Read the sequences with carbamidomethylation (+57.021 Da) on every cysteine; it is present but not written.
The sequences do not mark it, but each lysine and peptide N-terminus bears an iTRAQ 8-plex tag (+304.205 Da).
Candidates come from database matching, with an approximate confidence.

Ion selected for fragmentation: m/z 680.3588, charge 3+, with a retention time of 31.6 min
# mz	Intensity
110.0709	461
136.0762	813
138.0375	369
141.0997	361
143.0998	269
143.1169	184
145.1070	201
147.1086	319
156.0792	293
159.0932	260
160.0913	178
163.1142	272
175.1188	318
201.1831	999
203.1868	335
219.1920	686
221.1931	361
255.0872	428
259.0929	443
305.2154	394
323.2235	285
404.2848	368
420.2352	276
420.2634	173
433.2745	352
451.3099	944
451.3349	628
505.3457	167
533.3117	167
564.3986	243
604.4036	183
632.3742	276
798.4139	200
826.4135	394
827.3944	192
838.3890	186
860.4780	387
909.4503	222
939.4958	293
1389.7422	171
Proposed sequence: QMDFIYEDELK
Reliability: firm, 99%
Mods: only the fixed ones; Calculated mass: 2038.0543 Da; Mass error: +0.2 ppm; Share of listed intensity explained: 19%; Measured neutral mass: 2038.055 Da; Order taken from the database: M2-F4, Y6-E9, L10-K11
Peaks accounted for:
564.3986  y2
433.2745  b1
826.4135  b4
939.4958  b5
798.4139  a4
136.0762  imm. Y
305.2154  intact tag

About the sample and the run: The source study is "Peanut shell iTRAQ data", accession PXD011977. The analysed material came from Arachis hypogaea. Recorded for this sample: run type: fraction series; material: shell; extract: high-pH reversed-phase peptide fraction; itraq channels: mixed treatment conditions. Proteolytic enzyme: trypsin. Run on TripleTOF 5600.